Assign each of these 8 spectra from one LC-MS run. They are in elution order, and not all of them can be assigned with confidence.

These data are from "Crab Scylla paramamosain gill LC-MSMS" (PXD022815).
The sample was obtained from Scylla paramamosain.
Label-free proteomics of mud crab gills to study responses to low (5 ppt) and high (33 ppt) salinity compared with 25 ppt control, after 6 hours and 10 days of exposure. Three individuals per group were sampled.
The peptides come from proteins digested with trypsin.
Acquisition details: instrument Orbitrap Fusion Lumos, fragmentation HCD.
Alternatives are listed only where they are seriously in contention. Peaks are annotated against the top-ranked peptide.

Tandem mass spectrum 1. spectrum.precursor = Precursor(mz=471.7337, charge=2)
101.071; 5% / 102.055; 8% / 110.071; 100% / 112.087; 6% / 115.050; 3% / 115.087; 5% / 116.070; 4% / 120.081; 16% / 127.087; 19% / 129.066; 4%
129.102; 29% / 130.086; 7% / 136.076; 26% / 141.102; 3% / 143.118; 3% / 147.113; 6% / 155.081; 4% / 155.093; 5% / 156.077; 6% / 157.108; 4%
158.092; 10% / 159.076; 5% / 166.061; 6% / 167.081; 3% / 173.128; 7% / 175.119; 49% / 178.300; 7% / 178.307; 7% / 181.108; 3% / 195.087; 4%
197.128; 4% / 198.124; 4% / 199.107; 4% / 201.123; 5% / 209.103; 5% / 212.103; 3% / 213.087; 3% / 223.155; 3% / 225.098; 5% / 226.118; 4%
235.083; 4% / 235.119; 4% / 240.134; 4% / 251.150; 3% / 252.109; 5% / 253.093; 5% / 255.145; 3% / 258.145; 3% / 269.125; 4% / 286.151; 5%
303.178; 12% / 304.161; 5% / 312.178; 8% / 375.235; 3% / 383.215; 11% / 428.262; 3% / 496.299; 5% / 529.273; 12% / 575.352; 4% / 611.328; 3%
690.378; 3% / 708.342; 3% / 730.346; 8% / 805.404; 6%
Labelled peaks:
imm H: 110.071
imm R-NH3: 112.087
y(1)-H2O: 157.108
y(1)-NH3: 158.092
y(1): 175.119
a(2): 225.098
b(2)-H2O: 235.083
b(2): 253.093
y(3): 375.235
y(5): 575.352
y(6): 690.378
y(7): 805.404
Top hit: HDDTVSIR, probability 0.98
Chemical formula: C38H63N13O15
Bonds covered: 5 of 7
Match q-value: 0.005
Specificity: one end was not made by the enzyme

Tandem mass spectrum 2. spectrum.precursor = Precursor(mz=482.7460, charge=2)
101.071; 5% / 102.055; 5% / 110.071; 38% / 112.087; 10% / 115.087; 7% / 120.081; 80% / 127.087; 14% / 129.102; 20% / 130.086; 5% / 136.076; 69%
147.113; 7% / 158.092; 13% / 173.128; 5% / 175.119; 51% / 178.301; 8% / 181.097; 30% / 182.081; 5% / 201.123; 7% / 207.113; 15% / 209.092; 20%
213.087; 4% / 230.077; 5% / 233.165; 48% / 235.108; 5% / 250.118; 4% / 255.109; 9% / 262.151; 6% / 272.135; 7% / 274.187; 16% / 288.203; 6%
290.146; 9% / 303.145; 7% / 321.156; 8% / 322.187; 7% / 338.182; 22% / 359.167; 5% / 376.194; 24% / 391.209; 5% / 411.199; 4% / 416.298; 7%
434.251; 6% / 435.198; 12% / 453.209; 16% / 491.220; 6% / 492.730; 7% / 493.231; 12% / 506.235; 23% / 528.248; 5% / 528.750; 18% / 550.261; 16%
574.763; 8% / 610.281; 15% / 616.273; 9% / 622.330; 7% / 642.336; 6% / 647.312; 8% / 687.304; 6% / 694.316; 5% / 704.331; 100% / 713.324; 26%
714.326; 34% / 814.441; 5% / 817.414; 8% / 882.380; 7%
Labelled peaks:
imm R-NH3: 112.087
imm F: 120.081
y(1)-NH3: 158.092
y(1): 175.119
a(2): 233.165
y(2): 262.151
y(3)-NH3: 359.167
y(3): 376.194
y(4): 491.220
y(6): 647.312
y(7)-NH3: 687.304
y(7): 704.331
y(8): 817.414
Top hit: FIGGVDNSR, probability 0.99
Chemical formula: C41H65N13O14
Bonds covered: 7 of 8
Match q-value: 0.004
Protein's organism: Scylla paramamosain
Specificity: one end was not made by the enzyme

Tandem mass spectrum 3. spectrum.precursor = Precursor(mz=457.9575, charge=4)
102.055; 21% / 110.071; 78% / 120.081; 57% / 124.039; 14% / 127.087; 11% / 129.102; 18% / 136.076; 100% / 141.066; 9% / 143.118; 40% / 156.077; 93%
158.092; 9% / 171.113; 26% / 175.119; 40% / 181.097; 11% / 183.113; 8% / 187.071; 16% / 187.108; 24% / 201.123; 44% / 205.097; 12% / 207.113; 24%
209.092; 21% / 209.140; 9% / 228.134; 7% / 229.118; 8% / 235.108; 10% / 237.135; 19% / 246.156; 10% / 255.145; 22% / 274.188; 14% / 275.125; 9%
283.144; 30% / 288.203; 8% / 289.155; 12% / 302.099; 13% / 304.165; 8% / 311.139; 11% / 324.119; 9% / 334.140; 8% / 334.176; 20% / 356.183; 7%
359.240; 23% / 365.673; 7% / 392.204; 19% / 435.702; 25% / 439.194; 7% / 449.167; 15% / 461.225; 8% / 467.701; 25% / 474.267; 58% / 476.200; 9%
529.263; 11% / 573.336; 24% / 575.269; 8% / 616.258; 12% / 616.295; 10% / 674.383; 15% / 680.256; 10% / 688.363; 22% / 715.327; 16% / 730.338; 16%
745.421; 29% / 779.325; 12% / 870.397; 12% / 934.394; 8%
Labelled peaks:
imm E: 102.055
imm H: 110.071
imm F: 120.081
imm Y: 136.076
a(2): 143.118
y(1): 156.077
b(2): 171.113
GE internal: 187.071
DI-CO internal: 201.123
FG internal: 205.097
AY-CO internal: 207.113
DI internal: 229.118
AY internal: 235.108
y(2)-H2O: 237.135
y(2): 255.145
HH internal: 275.125
YF-CO internal: 283.144
GED internal: 302.099
YF internal: 311.139
FGE internal: 334.140
b(3): 334.176
y(6)^2: 365.673
y(3): 392.204
y(8)-CH4SO^2: 435.702
y(7)^2: 439.194
FGED internal: 449.167
SHHV internal: 461.225
y(8)^2: 467.701
NSHH internal: 476.200
y(4): 529.263
y(5): 616.295
y(6): 730.338
b(14)-NH3^2: 779.325
y(8)-CH4SO: 870.397
y(8): 934.394
Top hit: VAYFGEDIGM(+15.99)NSHHVH, probability 0.99
Chemical formula: C80H113N23O25S
Bonds covered: 10 of 15
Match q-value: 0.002
Specificity: one end was not made by the enzyme

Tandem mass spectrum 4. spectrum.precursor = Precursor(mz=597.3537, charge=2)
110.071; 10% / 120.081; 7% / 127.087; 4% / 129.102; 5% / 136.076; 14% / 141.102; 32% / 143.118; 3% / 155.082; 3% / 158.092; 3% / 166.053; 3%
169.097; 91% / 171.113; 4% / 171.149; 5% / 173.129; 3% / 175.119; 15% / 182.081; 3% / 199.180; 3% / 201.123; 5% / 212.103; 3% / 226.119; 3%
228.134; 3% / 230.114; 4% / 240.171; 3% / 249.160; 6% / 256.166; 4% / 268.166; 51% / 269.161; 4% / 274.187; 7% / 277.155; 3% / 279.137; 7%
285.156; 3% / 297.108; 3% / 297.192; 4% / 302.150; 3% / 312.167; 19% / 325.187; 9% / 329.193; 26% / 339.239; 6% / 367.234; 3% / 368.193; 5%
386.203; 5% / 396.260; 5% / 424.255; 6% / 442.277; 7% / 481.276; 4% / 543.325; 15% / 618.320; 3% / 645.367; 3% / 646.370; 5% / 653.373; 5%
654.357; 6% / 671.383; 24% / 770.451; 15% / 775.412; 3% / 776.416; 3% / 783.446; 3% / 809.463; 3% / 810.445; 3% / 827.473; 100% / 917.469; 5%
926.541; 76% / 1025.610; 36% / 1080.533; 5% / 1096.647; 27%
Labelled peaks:
PG-CO internal: 127.087
a(2): 141.102
AV-CO internal: 143.118
PG internal: 155.082
y(1)-NH3: 158.092
b(2): 169.097
AV internal: 171.113
y(1): 175.119
QT-H2O internal: 212.103
VQ internal: 228.134
QT internal: 230.114
a(3): 240.171
VVG internal: 256.166
b(3): 268.166
GVQ internal: 285.156
y(3)-NH3: 312.167
y(3): 329.193
a(4): 339.239
b(4): 367.234
GVQT internal: 386.203
a(5): 396.260
b(5): 424.255
y(4): 442.277
y(5): 543.325
y(6)-H2O: 653.373
y(6)-NH3: 654.357
y(6): 671.383
y(7): 770.451
y(8)-H2O: 809.463
y(8)-NH3: 810.445
y(8): 827.473
y(9): 926.541
y(10): 1025.610
y(11): 1096.647
Top hit: PAVVGVQTLPGR, probability 0.99
Chemical formula: C53H92N16O15
Bonds covered: 10 of 11
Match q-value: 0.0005

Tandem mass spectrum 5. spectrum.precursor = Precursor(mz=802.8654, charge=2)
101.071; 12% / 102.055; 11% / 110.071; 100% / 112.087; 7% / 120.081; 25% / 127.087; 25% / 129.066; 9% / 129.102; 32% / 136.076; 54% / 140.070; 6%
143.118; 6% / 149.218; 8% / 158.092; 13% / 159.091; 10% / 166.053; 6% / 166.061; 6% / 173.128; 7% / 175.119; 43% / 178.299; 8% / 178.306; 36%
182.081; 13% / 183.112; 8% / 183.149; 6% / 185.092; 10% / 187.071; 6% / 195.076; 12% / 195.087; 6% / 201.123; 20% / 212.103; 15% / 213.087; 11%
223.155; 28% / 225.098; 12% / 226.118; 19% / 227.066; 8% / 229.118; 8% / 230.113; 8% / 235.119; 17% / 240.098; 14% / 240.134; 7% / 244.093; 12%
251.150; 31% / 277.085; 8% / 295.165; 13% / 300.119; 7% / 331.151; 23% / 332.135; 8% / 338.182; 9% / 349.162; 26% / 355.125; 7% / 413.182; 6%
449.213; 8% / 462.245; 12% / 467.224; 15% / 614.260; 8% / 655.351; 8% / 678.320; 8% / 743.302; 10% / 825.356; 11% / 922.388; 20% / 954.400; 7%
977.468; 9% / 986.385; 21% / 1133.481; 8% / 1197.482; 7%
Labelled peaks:
imm Q: 101.071
imm E: 102.055
imm H: 110.071
imm Y: 136.076
y(1): 182.081
b(2)-NH3: 195.076
b(2): 212.103
y(2): 295.165
b(3)-H2O: 331.151
b(3)-NH3: 332.135
HIS internal: 338.182
b(3): 349.162
b(7)^2: 413.182
b(4): 462.245
HISE internal: 467.224
b(6): 678.320
b(7): 825.356
b(8): 954.400
b(10)-CH4SO: 1133.481
b(10): 1197.482
Top hit: NPHISEM(+15.99)EQDILY, probability 0.99
Chemical formula: C69H105N17O25S
Bonds covered: 9 of 12
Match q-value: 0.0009
Protein's organism: Scylla paramamosain
Specificity: one end was not made by the enzyme

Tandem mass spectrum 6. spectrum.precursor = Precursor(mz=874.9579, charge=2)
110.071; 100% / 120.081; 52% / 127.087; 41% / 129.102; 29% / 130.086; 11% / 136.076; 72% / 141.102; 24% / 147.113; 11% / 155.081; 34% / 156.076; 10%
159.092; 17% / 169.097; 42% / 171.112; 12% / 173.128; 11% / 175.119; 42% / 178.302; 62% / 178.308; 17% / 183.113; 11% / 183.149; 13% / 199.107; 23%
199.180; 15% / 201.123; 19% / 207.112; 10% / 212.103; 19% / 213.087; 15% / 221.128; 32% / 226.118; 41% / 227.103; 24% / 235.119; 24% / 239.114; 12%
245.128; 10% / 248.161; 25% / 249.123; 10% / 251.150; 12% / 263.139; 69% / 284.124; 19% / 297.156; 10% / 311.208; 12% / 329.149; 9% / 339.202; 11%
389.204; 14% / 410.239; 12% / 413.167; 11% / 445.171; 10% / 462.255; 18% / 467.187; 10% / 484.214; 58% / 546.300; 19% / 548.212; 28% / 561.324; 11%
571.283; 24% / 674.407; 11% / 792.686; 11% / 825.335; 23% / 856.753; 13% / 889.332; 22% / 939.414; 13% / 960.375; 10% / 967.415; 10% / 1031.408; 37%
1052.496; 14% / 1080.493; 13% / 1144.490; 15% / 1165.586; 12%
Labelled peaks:
imm F: 120.081
y(1)-H2O: 129.102
y(1)-NH3: 130.086
y(1): 147.113
a(2): 221.128
y(2): 248.161
b(2): 249.123
y(4): 462.255
y(5): 561.324
y(6): 674.407
Top hit: TFGPESTGANLLVDVTK, probability 0.80; or anything else, probability 0.20

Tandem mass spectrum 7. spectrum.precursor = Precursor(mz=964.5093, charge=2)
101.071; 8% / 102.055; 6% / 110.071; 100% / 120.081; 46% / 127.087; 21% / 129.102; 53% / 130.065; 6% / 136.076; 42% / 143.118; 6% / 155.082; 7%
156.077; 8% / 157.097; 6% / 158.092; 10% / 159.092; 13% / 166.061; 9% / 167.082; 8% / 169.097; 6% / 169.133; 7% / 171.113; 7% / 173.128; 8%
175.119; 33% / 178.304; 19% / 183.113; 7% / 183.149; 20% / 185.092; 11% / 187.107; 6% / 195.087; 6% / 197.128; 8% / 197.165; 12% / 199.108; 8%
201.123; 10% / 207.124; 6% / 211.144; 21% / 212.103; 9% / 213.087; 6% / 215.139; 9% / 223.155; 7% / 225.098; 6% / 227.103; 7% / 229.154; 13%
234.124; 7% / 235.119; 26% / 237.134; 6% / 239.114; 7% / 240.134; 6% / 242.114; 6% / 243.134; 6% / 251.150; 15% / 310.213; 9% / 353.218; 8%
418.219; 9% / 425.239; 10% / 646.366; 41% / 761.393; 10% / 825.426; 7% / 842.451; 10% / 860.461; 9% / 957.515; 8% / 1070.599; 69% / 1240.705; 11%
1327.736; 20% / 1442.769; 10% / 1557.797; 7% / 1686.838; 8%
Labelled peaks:
imm E: 102.055
imm F: 120.081
y(2)-H2O: 211.144
y(2): 229.154
PLV internal: 310.213
b(3)-H2O: 353.218
NFR internal: 418.219
PLVD internal: 425.239
y(5): 646.366
y(6): 761.393
y(7)-H2O: 842.451
y(7): 860.461
y(9): 1070.599
y(11): 1240.705
y(12): 1327.736
y(13): 1442.769
y(14): 1557.797
y(15): 1686.838
Top hit: KLEDDSGLPLVDNFRPL, probability 0.99
Chemical formula: C86H138N22O28
Bonds covered: 10 of 16
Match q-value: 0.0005
Protein's organism: Scylla paramamosain
Specificity: one end was not made by the enzyme

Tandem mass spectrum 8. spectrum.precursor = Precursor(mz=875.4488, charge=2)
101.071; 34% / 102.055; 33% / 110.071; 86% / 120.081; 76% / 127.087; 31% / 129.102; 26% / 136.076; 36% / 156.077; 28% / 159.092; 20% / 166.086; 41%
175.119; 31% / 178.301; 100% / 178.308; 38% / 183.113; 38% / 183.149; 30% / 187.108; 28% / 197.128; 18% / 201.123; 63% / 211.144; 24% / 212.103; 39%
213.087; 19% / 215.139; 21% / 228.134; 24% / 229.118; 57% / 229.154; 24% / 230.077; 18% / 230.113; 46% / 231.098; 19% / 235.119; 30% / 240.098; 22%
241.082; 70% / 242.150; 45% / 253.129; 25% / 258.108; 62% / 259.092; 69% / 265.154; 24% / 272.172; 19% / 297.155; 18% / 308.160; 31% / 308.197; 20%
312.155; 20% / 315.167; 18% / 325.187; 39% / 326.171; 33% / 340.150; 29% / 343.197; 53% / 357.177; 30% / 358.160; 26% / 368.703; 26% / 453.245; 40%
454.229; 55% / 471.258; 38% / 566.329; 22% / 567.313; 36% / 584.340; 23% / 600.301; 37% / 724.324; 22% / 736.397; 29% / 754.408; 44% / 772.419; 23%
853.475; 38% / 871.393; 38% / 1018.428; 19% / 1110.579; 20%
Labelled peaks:
a(1): 101.071
imm E: 102.055
imm F: 120.081
y(1): 166.086
b(2)-H2O: 212.103
b(2)-NH3: 213.087
b(2): 230.113
y(2): 265.154
SVQ-H2O internal: 297.155
SVQ internal: 315.167
b(3)-H2O: 325.187
b(3)-NH3: 326.171
EVE-H2O internal: 340.150
b(3): 343.197
VQE internal: 357.177
EVE internal: 358.160
b(4)-H2O: 453.245
b(4)-NH3: 454.229
b(4): 471.258
b(5)-H2O: 566.329
b(5)-NH3: 567.313
b(5): 584.340
b(7)-H2O: 754.408
b(7): 772.419
b(8)-H2O: 853.475
b(10)-H2O: 1110.579
Top hit: QTLQLTSVQEVEEVF, probability 0.99
Chemical formula: C77H124N18O28
Bonds covered: 7 of 14
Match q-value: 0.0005
Specificity: one end was not made by the enzyme